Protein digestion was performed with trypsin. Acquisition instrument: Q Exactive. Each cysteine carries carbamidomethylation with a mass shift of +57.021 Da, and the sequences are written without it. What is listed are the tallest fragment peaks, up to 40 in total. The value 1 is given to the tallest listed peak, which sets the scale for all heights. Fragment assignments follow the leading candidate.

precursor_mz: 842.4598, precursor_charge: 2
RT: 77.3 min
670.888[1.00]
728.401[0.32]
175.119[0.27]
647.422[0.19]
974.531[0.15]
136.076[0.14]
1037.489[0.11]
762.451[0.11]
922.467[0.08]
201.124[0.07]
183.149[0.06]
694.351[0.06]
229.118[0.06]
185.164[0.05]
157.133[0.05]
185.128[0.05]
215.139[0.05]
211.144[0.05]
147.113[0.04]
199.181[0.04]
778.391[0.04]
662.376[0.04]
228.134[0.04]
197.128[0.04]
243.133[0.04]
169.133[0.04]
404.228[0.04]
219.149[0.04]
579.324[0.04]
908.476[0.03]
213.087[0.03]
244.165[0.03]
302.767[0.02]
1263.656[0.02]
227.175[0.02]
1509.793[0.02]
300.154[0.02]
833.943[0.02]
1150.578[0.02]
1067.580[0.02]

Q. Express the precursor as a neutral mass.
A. 1682.905 Da; that is (m/z − 1.00728) times 2.

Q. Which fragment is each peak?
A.
175.119 → y1
647.422 → y5
762.451 → y6
974.531 → y8
670.888 → y11^2
728.401 → y12^2
229.118 → b2
922.467 → b8
1037.489 → b9
1150.578 → b10
1263.656 → b11
1509.793 → b13
662.376 → y11-NH3^2
201.124 → a2
833.943 → p-NH3^2
183.149 → int(PI-CO)
199.181 → int(LI-CO)
211.144 → int(PI)
213.087 → int(DP)
227.175 → int(LI)
579.324 → int(PIRPD)
694.351 → int(PIRPDD)

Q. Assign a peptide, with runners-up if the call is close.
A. LDDPIRPDDLIFVR
Probability: 99%

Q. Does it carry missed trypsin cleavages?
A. None present.

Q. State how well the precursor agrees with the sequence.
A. Against the calculated m/z of 842.4569, the error is +3.5 ppm.

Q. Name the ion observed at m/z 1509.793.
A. The ion b13 gives the peak at m/z 1509.793; it corresponds to the first 13 residues (LDDPIRPDDLIFV), charge 1+.

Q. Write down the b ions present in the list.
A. b2, b8, b9, b10, b11 and b13.